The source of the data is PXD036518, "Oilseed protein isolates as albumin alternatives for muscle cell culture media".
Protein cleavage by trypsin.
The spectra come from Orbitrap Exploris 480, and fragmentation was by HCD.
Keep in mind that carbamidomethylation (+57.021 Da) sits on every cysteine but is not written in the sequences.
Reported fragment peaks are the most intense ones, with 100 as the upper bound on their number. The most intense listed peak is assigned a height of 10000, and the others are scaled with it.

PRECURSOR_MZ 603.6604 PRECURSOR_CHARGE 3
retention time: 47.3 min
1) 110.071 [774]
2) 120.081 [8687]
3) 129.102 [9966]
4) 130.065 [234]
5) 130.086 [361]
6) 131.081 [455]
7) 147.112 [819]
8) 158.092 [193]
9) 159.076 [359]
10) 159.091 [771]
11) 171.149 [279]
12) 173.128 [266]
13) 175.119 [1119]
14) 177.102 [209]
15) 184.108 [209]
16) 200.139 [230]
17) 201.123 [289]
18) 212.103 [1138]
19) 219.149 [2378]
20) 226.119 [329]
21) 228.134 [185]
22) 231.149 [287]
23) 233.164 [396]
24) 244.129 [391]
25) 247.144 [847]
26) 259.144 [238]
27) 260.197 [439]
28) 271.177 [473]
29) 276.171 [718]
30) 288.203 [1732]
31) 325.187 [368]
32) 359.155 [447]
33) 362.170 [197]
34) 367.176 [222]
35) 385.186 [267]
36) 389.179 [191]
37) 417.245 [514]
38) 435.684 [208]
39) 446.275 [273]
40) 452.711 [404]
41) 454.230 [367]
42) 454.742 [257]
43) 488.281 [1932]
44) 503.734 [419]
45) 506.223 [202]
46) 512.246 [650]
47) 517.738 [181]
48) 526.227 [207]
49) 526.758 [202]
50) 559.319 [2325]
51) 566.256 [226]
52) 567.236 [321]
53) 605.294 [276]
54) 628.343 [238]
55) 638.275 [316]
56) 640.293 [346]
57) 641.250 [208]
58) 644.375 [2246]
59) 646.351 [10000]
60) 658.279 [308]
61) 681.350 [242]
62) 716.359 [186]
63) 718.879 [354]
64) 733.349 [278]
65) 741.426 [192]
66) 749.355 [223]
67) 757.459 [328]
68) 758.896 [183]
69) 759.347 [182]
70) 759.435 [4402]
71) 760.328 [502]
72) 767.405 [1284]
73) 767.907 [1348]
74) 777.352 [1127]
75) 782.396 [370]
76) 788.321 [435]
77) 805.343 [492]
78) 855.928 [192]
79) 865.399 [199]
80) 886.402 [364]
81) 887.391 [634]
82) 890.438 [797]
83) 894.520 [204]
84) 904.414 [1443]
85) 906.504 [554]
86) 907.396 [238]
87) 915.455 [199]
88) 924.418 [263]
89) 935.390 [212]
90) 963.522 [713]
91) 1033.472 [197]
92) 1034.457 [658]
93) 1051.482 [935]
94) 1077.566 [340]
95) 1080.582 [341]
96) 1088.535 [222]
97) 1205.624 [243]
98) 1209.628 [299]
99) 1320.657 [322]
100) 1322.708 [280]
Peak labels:
147.112,y1
260.197,y2
446.275,y3
644.375,y5
757.459,y6
894.520,y7
1080.582,y9
1209.628,y10
1322.708,y11
718.879,y12++
767.405,y13++
276.171,b2
915.455,b8
526.758,b9++
129.102,y1-H2O
130.086,y1-NH3
758.896,y13-NH3++
259.144,b2-NH3
325.187,int(PNL)
367.176,int(PTW-H2O)
385.186,int(PTW)
454.230,int(PNLE)
640.293,int(PNLEAD)
110.071,imm H
120.081,imm F
159.091,imm W
767.907,y13++ 13C
Peptide: FKPNLEADHIPTWLK
Posterior probability: 0.99
Modified residues: none | Calculated monoisotopic mass: 1807.9621 Da | Share of listed intensity explained: 39% | Backbone bonds with an ion: 11 of 14 | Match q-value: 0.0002 | Order not shown by the fragments: F1-K2, A7-D8, P11-T12